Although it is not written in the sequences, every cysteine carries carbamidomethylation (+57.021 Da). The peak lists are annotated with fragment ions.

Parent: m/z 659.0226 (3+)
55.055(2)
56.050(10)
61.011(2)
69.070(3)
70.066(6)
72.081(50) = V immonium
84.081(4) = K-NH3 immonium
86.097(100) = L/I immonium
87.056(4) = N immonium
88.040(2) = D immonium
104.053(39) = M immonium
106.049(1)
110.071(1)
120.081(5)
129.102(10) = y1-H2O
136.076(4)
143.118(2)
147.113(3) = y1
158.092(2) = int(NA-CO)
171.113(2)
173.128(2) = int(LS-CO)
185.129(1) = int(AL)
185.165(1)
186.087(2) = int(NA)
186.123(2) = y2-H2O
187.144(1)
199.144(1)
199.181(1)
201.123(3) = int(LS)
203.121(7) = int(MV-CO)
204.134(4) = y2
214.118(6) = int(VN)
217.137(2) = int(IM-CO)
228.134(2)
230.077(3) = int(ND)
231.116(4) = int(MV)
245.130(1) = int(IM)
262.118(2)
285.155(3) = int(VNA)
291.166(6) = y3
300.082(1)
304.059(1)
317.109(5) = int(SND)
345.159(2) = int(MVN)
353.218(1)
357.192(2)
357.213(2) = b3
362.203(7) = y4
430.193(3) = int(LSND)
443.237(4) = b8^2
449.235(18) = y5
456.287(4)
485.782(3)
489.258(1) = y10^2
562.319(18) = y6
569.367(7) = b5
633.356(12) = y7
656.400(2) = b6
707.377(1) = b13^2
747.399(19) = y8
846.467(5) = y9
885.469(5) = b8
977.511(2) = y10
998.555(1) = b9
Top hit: KLDVLSNDIMVNALSASGK
Est. probability: 99%
Molecular formula: C84H147N23O29S; Calculated monoisotopic mass: 1974.0456 Da; Precursor error: +0.2 ppm; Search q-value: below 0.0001; Source protein: Fructose-1,6-bisphosphatase (CNAG_00057, J9VKH0); Location: 83-101

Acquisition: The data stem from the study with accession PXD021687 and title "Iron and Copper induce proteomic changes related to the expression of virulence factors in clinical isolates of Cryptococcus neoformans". The sample material stems from Cryptococcus neoformans VNI. Recorded for this sample: strain: clinical isolate 2807 (VNI); material: cytoplasmic protein extract of yeast cells; medium: minimal medium. Proteins were proteolysed with trypsin. Instrument: Q Exactive HF.